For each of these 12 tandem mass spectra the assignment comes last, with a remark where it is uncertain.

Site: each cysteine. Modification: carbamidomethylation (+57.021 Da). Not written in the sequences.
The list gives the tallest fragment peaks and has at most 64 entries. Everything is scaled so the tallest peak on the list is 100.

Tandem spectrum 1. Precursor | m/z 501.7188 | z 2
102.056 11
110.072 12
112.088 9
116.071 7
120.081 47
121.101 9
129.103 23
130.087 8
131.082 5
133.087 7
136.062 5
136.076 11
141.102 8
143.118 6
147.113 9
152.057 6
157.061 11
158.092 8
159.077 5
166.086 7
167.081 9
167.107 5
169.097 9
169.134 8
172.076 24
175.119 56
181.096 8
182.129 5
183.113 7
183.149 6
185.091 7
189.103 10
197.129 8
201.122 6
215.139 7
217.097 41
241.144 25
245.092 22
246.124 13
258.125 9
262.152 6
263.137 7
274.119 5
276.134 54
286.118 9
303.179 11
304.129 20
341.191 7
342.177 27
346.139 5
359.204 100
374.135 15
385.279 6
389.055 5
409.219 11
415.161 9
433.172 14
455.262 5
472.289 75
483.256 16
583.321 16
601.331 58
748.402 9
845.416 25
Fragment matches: {"imm(E)": 102.06, "imm(R-NH3)": 112.09, "imm(F)": 120.08, "b2-H3PO4": 157.06, "y1-NH3": 158.09, "PS-H2O internal": 167.08, "y1": 175.12, "PS internal": 185.09, "y2": 262.15, "b3-H3PO4": 304.13, "y3-H2O": 341.19, "y3-NH3": 342.18, "y3": 359.20, "y7-H3PO4 2+": 409.22, "b4-H3PO4": 433.17, "y4-NH3": 455.26, "y4": 472.29, "y5-H2O": 583.32, "y5": 601.33, "y6": 748.40}
Interpretation: SS[Phospho]FELPSR - 80%; S[Phospho]SFELPSR - 15%
These differ only in where the modification sits.

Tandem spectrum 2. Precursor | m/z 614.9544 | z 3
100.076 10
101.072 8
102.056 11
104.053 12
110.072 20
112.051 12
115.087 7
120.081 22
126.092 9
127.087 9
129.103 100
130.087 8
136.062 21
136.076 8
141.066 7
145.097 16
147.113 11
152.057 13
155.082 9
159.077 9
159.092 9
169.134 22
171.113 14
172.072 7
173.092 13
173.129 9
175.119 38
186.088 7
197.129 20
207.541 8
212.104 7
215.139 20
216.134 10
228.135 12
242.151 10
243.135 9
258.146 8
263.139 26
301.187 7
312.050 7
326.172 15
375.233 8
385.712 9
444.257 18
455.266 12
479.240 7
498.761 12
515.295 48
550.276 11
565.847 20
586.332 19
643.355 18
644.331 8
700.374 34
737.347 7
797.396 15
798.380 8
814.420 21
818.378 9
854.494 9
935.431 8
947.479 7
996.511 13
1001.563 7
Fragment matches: {"imm(W)": 159.09, "y1": 175.12, "GGA internal": 186.09, "b2": 216.13, "y5-H3PO4 2+": 258.15, "y3": 375.23, "y4-H3PO4": 444.26, "y5-H3PO4": 515.30, "y6-H3PO4": 586.33, "y7-H3PO4": 643.36, "y8-H3PO4": 700.37, "y9-H3PO4": 814.42, "b9": 818.38}
Interpretation: SKGWGGASSLNGGAAS[Phospho]SLR - 90%; SKGWGGASSLNGGAASS[Phospho]LR - 5%
These differ only in where the modification sits.

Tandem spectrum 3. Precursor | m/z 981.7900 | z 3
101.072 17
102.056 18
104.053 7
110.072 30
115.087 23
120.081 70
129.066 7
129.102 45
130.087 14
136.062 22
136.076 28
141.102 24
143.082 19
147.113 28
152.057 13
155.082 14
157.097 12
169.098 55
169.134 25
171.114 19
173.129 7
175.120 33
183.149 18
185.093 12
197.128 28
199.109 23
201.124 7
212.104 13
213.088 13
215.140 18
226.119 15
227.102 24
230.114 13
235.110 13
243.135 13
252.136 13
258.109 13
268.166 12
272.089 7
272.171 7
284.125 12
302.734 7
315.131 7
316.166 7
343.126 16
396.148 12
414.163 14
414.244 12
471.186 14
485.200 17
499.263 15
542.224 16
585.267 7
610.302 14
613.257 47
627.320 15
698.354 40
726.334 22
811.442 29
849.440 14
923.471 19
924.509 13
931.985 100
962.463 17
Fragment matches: {"imm(Q)": 101.07, "imm(E)": 102.06, "imm(H)": 110.07, "a2": 115.09, "imm(F)": 120.08, "y1-H2O": 129.10, "y1-NH3": 130.09, "b2": 143.08, "y1": 147.11, "b3-H2O": 212.10, "b3": 230.11, "DAGA internal": 315.13, "PAF internal": 316.17, "b5-H3PO4": 414.16, "b6-H3PO4": 485.20, "y4": 499.26, "b7-H3PO4": 542.22, "y5-NH3": 610.30, "b8-H3PO4": 613.26, "y5": 627.32, "y6": 698.35, "b9-H3PO4": 726.33, "y7": 811.44, "y16 2+": 849.44}
Interpretation: AASS[Phospho]DAGAIFSSTPAFGEGNTLLAQTNHK - 35%; AAS[Phospho]SDAGAIFSSTPAFGEGNTLLAQTNHK - 25%; AASSDAGAIFSST[Phospho]PAFGEGNTLLAQTNHK - 20%; AASSDAGAIFSS[Phospho]TPAFGEGNTLLAQTNHK - 10%
These differ only in where the modification sits.

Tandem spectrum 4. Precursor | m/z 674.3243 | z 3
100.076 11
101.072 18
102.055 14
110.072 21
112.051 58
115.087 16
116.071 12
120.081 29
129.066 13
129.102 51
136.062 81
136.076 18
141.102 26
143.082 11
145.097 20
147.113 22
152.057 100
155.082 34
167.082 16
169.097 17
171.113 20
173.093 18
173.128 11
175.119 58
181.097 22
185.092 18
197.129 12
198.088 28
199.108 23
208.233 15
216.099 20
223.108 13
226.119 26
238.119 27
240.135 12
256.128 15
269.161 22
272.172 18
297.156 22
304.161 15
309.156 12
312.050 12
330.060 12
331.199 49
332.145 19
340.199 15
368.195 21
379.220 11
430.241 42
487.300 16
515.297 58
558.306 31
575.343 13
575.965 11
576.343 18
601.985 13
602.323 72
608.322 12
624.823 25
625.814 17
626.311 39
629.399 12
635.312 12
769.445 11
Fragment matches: {"a2": 101.07, "b2": 129.07, "y1-H2O": 129.10, "y1": 147.11, "b3-H2O": 198.09, "b3": 216.10, "b4-H2O": 297.16, "y3": 331.20, "b5-H2O": 368.20, "y12 2+": 602.32, "y6": 629.40}
Interpretation: AGSVAPGT[Phospho]PTTADADGKLPSK - 45%; AGS[Phospho]VAPGTPTTADADGKLPSK - 15%; AGSVAPGTPTT[Phospho]ADADGKLPSK - 15%; AGSVAPGTPT[Phospho]TADADGKLPSK - 10%
These differ only in where the modification sits.

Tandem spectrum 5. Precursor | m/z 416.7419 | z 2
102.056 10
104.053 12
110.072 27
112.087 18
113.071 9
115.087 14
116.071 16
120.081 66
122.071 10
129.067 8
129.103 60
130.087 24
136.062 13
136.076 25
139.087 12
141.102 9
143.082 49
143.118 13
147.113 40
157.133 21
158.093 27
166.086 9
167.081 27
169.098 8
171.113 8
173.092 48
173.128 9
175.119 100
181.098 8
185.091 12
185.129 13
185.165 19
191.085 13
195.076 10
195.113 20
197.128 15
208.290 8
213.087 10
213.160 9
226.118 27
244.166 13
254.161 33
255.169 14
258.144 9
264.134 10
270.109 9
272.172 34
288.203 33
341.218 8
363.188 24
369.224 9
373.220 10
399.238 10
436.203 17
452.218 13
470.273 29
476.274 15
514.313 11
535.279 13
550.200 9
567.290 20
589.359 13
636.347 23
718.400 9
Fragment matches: {"y1-H2O": 129.10, "y1-NH3": 130.09, "y1": 147.11, "a2": 157.13, "b2": 185.13, "y4": 436.20, "y5": 535.28}
Interpretation: IAIVSSDK - 85%; GSVIISEK - 10%
More than one sequence is compatible with the scan.

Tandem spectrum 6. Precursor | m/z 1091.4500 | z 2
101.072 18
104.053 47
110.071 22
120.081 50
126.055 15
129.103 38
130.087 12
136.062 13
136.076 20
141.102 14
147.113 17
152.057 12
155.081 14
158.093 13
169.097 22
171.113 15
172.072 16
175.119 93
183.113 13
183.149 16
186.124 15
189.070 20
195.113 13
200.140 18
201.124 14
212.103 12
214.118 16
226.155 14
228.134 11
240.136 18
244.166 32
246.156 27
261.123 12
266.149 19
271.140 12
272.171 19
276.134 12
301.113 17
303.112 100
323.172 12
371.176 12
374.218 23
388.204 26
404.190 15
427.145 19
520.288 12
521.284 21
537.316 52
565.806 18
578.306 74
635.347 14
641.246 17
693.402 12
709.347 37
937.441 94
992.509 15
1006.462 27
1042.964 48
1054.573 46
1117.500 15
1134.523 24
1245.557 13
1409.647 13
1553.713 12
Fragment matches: {"imm(Q)": 101.07, "imm(M)": 104.05, "imm(F)": 120.08, "y1-NH3": 158.09, "GN internal": 172.07, "y1": 175.12, "b2": 189.07, "NI-CO internal": 200.14, "NI internal": 228.13, "y2": 246.16, "FQ internal": 276.13, "b3": 303.11, "y3": 374.22, "y4": 521.28, "y5": 578.31, "y6": 709.35, "y8": 937.44, "y9-H3PO4": 1006.46, "y10-H3PO4": 1134.52, "y12-H3PO4": 1409.65, "y14-H3PO4": 1553.71}
Interpretation: MGNIDGSFQQS[Phospho]PMMGFQAR - 99%

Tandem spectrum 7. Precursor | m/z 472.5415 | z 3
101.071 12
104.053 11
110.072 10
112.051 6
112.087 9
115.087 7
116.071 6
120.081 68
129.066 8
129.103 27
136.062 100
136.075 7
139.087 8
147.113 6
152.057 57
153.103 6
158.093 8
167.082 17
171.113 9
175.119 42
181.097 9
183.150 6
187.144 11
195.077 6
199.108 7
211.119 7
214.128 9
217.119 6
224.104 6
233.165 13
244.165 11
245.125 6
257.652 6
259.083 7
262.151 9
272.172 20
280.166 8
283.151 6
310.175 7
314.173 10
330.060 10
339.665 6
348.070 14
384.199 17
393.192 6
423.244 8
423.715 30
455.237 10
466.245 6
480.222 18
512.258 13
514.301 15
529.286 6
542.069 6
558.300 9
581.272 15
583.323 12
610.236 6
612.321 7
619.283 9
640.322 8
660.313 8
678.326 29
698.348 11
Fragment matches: {"imm(Q)": 101.07, "imm(M)": 104.05, "imm(R-NH3)": 112.09, "y1-NH3": 158.09, "y1": 175.12, "b2": 214.13, "y2-NH3": 245.13, "y2": 262.15, "b3-H3PO4": 283.15, "y6 2+": 339.67, "b4-H3PO4": 384.20, "y3": 393.19, "b5-H3PO4": 455.24, "y4": 480.22, "b6-H3PO4": 512.26, "y5": 581.27, "b6": 610.24, "b7-H3PO4": 640.32, "y6-H2O": 660.31, "y6": 678.33}
Interpretation: RGS[Phospho]TAGQPTSMSR - 75%; RGST[Phospho]AGQPTSMSR - 25%
These differ only in where the modification sits.

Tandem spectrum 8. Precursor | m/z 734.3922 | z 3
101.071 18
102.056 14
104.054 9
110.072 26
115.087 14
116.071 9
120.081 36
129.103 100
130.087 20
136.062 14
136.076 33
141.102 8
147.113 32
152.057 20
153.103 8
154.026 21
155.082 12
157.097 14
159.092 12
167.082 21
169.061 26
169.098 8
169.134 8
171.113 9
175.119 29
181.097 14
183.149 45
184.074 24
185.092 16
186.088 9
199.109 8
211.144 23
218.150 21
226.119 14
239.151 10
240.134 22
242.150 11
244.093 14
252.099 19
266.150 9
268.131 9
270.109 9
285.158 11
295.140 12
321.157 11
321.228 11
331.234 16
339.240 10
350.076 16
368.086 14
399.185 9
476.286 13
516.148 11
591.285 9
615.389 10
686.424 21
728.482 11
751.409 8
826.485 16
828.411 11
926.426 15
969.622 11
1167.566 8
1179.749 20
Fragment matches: {"imm(Q)": 101.07, "a1": 102.06, "y1-H2O": 129.10, "y1-NH3": 130.09, "y1": 147.11, "b2-H2O": 169.06, "y2": 218.15, "b3-H3PO4": 270.11, "y3": 331.23, "b3-H2O": 350.08, "b3": 368.09, "y6": 615.39, "y11": 1179.75}
Interpretation: EGT[Phospho]PSVDQKPILQLNGILAK - 85%; EGTPS[Phospho]VDQKPILQLNGILAK - 5%
These differ only in where the modification sits.

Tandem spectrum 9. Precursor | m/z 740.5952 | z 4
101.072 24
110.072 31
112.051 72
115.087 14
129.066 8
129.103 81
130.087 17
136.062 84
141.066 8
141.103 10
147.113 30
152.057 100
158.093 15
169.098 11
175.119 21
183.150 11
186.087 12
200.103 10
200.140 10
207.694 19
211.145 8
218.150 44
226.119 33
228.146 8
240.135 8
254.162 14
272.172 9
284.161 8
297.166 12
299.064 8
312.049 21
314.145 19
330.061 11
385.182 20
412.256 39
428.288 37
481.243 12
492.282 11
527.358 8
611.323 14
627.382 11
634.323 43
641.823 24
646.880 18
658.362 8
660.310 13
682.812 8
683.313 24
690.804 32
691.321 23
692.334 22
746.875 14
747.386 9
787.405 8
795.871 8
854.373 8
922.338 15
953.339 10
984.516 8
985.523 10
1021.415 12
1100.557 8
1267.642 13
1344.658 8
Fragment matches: {"imm(Q)": 101.07, "a2": 158.09, "y1": 175.12, "b2": 186.09, "y2-H2O": 228.15, "b3": 314.15, "b4": 385.18, "b5-NH3": 481.24, "y13-H3PO4 2+": 634.32, "y7": 658.36, "y13 2+": 683.31, "y15-H3PO4 2+": 746.88, "y8": 787.41, "y15 2+": 795.87, "y10-H3PO4": 984.52, "y13-H3PO4": 1267.64}
Interpretation: NAQAIQQAAGNSSQPQPADS[Phospho]KEAAQAAAR - 90%

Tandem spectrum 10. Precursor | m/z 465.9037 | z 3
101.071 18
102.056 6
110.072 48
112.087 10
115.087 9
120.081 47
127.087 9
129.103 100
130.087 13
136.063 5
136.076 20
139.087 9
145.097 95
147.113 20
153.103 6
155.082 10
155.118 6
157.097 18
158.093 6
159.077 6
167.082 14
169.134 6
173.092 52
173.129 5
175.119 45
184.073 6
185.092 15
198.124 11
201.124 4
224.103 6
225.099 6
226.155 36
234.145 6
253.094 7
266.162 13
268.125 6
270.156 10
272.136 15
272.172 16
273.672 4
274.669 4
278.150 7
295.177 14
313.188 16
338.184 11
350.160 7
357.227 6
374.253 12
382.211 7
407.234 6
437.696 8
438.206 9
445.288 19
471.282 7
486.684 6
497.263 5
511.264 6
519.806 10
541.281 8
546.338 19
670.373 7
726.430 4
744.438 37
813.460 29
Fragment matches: {"imm(R-NH3)": 112.09, "a2": 145.10, "b2-H2O": 155.08, "y1-NH3": 158.09, "b2": 173.09, "y1": 175.12, "y5 2+": 273.67, "SPK-H2O internal": 295.18, "SPK internal": 313.19, "y3-NH3": 357.23, "y3": 374.25, "y8-H3PO4 2+": 407.23, "y4": 445.29, "y9-H3PO4 2+": 471.28, "y9-H2O 2+": 511.26, "y10-H3PO4 2+": 519.81, "y5": 546.34, "y7-H2O": 726.43, "y7": 744.44, "y8-H3PO4": 813.46}
Interpretation: TASPKS[Phospho]PTTAAKR - 99%

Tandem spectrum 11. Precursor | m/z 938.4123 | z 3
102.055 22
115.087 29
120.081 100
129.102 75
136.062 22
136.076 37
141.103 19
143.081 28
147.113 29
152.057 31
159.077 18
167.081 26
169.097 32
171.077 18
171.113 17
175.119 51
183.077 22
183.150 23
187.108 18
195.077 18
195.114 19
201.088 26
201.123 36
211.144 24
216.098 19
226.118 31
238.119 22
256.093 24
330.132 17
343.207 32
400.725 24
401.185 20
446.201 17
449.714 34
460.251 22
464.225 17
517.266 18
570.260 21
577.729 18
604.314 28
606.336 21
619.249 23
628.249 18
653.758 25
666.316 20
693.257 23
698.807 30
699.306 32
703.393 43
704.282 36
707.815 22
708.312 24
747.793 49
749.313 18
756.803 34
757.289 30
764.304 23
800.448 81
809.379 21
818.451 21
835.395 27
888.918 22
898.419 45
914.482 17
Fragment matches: {"imm(F)": 120.08, "y1": 175.12, "b3-H2O": 256.09, "y3": 343.21, "y8-H3PO4 2+": 400.73, "y7 2+": 401.19, "y8 2+": 449.71, "y6-H3PO4": 606.34, "y7-H3PO4": 703.39, "b8-H3PO4": 749.31, "y8-H3PO4": 800.45, "y8": 898.42, "y9-H3PO4": 914.48}
Interpretation: DSAS[Phospho]SFTAPSPPTAASFVNPPPPS[Phospho]PAR - 20%; DSASS[Phospho]FTAPSPPTAASFVNPPPPS[Phospho]PAR - 15%; DSASSFTAPSPPTAAS[Phospho]FVNPPPPS[Phospho]PAR - 15%; DS[Phospho]ASSFTAPSPPTAASFVNPPPPS[Phospho]PAR - 15%
These differ only in where the modification sits.

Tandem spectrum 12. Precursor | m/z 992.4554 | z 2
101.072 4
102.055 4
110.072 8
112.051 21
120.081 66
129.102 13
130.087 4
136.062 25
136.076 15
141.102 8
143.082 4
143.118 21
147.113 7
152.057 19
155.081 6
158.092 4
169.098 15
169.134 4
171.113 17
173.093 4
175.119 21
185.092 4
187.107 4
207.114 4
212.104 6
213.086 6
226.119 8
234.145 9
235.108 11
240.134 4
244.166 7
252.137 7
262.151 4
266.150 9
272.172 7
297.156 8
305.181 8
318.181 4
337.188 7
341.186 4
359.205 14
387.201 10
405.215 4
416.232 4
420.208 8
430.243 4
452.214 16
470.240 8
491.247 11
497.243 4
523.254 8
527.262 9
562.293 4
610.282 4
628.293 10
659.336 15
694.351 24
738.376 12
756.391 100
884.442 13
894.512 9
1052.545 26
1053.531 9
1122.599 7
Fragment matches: {"imm(F)": 120.08, "y1-H2O": 129.10, "y1-NH3": 130.09, "y1": 147.11, "PAG internal": 226.12, "y2": 234.15, "PAA internal": 240.13, "APP internal": 266.15, "PAGA internal": 297.16, "y3": 305.18, "FGL internal": 318.18, "APPA internal": 337.19, "SFGL internal": 405.22, "y4": 420.21, "PPAAD internal": 452.21, "y5": 491.25, "PPAADA internal": 523.25, "y6": 562.29, "y7": 659.34, "y8-H2O": 738.38, "y8": 756.39, "y10": 884.44, "y12": 1052.55}
Interpretation: TSFGLGSTT[Phospho]PAGAPPAADASK - 65%; TSFGLGST[Phospho]TPAGAPPAADASK - 20%; TSFGLGS[Phospho]TTPAGAPPAADASK - 15%
These differ only in where the modification sits.

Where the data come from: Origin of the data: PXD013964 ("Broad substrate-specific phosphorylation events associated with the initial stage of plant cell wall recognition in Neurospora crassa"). Species: Neurospora crassa. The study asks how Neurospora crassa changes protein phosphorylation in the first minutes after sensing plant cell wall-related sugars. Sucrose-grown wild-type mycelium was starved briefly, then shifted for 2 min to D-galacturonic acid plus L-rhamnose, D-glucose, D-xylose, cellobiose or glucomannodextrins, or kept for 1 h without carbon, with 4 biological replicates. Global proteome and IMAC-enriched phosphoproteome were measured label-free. Proteins were subjected to digestion with trypsin. Tandem mass spectra were obtained on Q Exactive.